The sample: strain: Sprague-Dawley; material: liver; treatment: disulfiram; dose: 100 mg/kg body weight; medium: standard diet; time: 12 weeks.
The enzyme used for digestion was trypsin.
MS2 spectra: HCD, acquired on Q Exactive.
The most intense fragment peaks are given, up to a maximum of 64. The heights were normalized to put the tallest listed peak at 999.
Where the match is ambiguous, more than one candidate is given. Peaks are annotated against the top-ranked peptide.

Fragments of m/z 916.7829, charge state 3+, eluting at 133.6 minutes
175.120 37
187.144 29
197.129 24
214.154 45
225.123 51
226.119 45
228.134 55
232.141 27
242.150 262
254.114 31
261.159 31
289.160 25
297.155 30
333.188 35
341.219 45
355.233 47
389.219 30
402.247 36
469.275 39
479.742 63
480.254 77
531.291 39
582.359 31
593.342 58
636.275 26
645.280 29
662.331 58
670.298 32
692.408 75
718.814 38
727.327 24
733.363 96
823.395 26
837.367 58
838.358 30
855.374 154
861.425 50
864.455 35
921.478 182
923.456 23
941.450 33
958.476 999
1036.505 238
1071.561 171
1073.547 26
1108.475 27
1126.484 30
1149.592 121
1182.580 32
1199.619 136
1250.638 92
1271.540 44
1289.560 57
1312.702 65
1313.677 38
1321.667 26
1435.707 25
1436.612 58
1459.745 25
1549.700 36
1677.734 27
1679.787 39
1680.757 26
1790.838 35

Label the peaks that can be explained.
| m/z | ion |
|---|---|
| 175.120 | y1 +R |
| 289.160 | y2 +N |
| 402.247 | y3 +L |
| 531.291 | y4 +E |
| 662.331 | y5 +M |
| 733.363 | y6 +A |
| 861.425 | y7 +Q |
| 958.476 | y8 +P |
| 479.742 | y8 2+ |
| 1071.561 | y9 +L |
| 1199.619 | y10 +Q |
| 1312.702 | y11 +L |
| 1459.745 | y12 +F |
| 670.298 | b5 |
| 727.327 | b6 +G |
| 855.374 | b7 +Q |
| 1126.484 | b10 +PSS |
| 1289.560 | b11 +Y |
| 645.280 | b11 2+ |
| 1436.612 | b12 +F |
| 718.814 | b12 2+ |
| 1549.700 | b13 +L |
| 1677.734 | b14 +Q |
| 1790.838 | b15 +L |
| 941.450 | y8-NH3 |
| 1182.580 | y10-NH3 |
| 837.367 | b7-H2O |
| 838.358 | b7-NH3 |
| 1108.475 | b10-H2O |
| 1271.540 | b11-H2O |
| 636.275 | b11-H2O 2+ |
| 226.119 | int. QP |
| 228.134 | int. LN |
| 261.159 | int. FL |
| 297.155 | int. PQA |
| 389.219 | int. FLQ |

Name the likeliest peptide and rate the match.
EQQHFGQPSSYFLQLPQAMELNR
Certainty: 99%
Looks chimeric with: LQLNIVEMKDENATLDGGDVLFTGR [z=3] - y2 232.141, b2 242.150, y3 333.188, b3 355.233, b4 469.275, y4 480.254, b5 582.359, y5 593.342, y6 692.408, y8 864.455, y9 921.478, y10 1036.505, y11 1149.592, y12 1250.638, b11 1313.677, y13 1321.667, y14 1435.707, y16 1679.787